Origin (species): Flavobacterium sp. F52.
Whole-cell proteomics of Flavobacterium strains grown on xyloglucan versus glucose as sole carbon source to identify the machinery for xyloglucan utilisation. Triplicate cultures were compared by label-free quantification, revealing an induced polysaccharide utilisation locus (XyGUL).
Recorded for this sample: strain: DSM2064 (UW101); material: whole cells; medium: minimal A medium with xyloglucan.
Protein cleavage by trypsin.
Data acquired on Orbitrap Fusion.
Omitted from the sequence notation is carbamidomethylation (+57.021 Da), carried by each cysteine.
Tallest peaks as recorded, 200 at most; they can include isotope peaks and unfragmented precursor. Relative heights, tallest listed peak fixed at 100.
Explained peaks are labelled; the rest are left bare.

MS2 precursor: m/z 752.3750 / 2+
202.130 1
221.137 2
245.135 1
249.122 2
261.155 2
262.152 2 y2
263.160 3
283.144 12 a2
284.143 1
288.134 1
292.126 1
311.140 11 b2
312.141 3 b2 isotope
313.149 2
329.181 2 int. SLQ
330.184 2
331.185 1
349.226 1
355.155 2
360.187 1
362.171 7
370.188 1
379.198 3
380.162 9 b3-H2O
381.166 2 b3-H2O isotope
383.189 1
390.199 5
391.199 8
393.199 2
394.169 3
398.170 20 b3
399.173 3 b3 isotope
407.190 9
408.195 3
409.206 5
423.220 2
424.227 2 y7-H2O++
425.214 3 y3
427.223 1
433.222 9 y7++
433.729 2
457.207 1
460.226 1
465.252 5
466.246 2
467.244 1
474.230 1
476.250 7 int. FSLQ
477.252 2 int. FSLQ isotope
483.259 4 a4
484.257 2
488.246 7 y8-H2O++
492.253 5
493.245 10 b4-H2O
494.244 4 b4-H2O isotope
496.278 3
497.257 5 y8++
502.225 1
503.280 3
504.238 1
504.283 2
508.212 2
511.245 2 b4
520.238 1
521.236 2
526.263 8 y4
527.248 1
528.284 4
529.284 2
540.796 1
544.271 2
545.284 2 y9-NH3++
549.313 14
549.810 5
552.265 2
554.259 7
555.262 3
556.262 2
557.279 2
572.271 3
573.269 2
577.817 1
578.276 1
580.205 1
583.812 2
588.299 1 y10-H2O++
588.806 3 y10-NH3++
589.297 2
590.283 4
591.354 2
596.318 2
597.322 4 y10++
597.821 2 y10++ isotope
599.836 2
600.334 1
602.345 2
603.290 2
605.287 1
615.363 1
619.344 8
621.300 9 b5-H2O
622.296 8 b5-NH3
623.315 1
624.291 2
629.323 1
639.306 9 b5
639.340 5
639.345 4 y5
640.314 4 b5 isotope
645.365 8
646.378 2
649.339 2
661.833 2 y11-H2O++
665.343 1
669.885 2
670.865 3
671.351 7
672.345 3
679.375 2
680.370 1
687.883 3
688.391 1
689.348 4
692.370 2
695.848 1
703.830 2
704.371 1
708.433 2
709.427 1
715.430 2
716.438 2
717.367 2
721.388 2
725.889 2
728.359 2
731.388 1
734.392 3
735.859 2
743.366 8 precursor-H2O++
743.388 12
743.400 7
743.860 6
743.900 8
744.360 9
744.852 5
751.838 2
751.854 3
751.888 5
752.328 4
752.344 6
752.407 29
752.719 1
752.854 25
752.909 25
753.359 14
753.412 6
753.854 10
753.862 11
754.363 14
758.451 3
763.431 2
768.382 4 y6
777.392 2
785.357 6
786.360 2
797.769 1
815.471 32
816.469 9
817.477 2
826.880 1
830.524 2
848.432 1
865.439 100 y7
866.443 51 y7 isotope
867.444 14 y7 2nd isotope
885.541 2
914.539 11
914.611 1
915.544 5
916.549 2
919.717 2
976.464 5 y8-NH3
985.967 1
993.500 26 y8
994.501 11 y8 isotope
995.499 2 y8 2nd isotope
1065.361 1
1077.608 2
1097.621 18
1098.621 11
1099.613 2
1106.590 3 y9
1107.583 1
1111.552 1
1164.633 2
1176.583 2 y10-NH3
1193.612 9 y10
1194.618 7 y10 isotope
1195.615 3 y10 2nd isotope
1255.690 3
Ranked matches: {"YFSLQPELTYSR": "99%"}
Chemical formula: C70H102N16O21; Calculated monoisotopic mass: 1502.7405 Da; Precursor mass error: -3.4 ppm; Intensity explained: 41%; Bonds covered: 9 of 11; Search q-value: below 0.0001; Order taken from the database: Y1-F2, S11-R12
Another precursor seems to contribute: EPLSYVGINSVGLR, 2+, precursor 752.41. Ions: b5 590.283, y6 645.365, b6 689.348, y7 758.451, y8 815.471, y9 914.539, y10 1077.608, y11 1164.633